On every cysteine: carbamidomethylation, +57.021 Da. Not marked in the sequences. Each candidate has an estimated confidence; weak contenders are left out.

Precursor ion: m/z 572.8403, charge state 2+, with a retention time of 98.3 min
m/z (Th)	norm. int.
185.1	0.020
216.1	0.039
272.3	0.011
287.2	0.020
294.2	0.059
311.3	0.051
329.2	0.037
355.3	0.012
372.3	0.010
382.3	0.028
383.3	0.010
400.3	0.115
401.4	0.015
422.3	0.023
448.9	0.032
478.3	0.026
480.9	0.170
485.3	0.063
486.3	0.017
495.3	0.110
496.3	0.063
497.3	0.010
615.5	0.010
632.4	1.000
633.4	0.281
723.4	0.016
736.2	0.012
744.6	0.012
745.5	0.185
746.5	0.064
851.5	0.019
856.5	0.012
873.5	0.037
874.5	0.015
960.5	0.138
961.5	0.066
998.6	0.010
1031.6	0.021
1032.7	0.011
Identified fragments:
- 185.1: b2
- 294.2: y2
- 382.3: b4-H2O
- 400.3: b4
- 401.4: b4 isotope
- 422.3: y3
- 480.9: y8^2+
- 485.3: a5
- 495.3: b5-H2O
- 632.4: y5
- 633.4: y5 isotope
- 723.4: b7
- 745.5: y6
- 746.5: y6 isotope
- 851.5: b8
- 873.5: y7
- 874.5: y7 isotope
- 960.5: y8
- 961.5: y8 isotope
- 998.6: b9
- 1031.6: y9
- 1032.7: y9 isotope
Top candidate: IASQIPIQFK - tentative, 50% / IASQIPLQFK - tentative, 50%
Observed mass: 1143.666 Da

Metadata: Conditions of this sample: organism: Bdellovibrio bacteriovorus; material: cells; extract: sucrose gradient top fraction (soluble cytosolic proteins); method: LTQ Orbitrap Velos, CID, 120 min stepped gradient. Digestion was done with trypsin. Tandem mass spectra were obtained by CID. Fragment m/z values are accurate only to about 0.5.